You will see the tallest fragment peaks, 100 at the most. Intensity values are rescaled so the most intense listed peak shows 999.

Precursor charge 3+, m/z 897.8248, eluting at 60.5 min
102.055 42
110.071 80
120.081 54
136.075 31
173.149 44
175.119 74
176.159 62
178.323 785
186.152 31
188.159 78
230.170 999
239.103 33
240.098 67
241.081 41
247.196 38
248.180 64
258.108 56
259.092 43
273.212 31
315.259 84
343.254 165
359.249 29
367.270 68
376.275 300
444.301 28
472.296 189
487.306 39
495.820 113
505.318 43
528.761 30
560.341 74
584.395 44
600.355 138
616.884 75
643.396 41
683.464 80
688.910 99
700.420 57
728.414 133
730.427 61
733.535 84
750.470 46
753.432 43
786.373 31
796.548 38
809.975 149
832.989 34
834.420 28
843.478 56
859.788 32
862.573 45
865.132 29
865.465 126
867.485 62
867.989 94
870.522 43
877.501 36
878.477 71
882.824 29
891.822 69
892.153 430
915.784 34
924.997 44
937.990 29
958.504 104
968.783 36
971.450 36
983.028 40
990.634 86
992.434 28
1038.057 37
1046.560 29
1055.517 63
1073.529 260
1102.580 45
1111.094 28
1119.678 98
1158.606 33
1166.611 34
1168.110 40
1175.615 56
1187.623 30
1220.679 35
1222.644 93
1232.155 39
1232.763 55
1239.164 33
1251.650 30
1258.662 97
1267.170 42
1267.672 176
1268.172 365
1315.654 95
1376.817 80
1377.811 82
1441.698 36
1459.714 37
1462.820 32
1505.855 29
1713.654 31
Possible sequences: none found
Observed mass: 2690.453 Da

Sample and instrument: The sample was obtained from Mus musculus. Experimental condition: strain: C57BL/6J; material: quadriceps muscle; extract: TiO2 phosphopeptide enrichment (acetyl-lysine flow-through); sex: female; mixed groups: young, aged, aged + Corylin, pooled reference. Proteins were cut into peptides with trypsin. Instrument = Orbitrap Fusion Lumos.